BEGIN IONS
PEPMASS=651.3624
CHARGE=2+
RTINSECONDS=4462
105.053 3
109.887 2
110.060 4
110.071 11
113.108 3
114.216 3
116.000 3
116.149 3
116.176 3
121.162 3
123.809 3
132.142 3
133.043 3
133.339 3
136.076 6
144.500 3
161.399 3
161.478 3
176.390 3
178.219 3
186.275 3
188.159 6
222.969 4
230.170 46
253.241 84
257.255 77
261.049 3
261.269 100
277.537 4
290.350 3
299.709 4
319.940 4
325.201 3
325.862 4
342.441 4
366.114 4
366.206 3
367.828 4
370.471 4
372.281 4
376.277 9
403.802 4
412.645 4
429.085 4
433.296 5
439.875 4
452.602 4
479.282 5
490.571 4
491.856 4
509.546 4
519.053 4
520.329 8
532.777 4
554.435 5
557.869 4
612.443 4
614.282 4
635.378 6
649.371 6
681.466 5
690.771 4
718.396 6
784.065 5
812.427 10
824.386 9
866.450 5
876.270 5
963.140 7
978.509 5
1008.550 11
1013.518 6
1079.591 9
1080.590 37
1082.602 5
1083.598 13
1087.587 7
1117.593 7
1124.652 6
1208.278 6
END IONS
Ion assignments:
376.277 y1 +K[+229.1629]
433.296 y2 +G
520.329 y3 +S
649.371 y4 +E
812.427 y5 +Y
718.396 b4-CH4SO
136.076 Y immonium
230.170 whole tag
Peptide call: [+229.1629]-M[+15.9949]LYESGK[+229.1629] 0.90
Theoretical neutral mass: 1300.7103 Da
Precursor error: -0.0 ppm
Backbone bonds with an ion: 5 of 6
Neutral mass: 1300.710 Da
Order not fixed by the main ion series: M1-L2

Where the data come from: Source organism: Mytilus galloprovincialis. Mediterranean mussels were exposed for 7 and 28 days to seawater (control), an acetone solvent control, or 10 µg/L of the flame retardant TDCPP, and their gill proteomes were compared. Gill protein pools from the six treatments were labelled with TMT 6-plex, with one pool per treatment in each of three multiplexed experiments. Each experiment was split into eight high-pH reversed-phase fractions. Sample conditions: run type: fraction series; material: gills; mixed conditions: control, solvent control (acetone) and TDCPP 10 µg/L at 7 and 28 days; extract: high pH reversed-phase peptide fraction; fraction: fraction 5. Enzyme used for proteolysis: trypsin. The spectra were recorded on LTQ Orbitrap Elite.